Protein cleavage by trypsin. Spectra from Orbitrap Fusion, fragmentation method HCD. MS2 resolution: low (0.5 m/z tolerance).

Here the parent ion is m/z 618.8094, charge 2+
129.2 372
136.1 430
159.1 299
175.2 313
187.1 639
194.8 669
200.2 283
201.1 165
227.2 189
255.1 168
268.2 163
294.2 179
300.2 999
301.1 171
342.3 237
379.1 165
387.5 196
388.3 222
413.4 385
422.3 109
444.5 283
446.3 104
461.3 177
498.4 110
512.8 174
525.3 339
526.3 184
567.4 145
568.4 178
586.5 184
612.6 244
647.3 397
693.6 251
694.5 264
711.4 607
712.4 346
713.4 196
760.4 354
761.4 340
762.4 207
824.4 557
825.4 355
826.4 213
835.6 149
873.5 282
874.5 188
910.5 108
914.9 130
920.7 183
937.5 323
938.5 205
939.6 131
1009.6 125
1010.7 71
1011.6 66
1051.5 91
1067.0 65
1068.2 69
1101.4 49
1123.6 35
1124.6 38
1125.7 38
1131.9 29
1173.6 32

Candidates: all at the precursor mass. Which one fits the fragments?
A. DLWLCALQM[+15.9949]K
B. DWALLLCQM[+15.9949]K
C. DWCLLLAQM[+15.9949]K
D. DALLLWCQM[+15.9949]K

Selected: D, DALLLWCQM[+15.9949]K.

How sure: 99%
Ion assignments:
300.2 b_3
187.1 b_2
711.4 y_5
824.4 y_6
413.4 b_4
129.2 y_1-18
825.4 y_6 M+1
525.3 y_4
937.5 y_7
694.5 b_6-18
938.5 y_7 M+1
294.2 y_2
498.4 a_5
422.3 y_3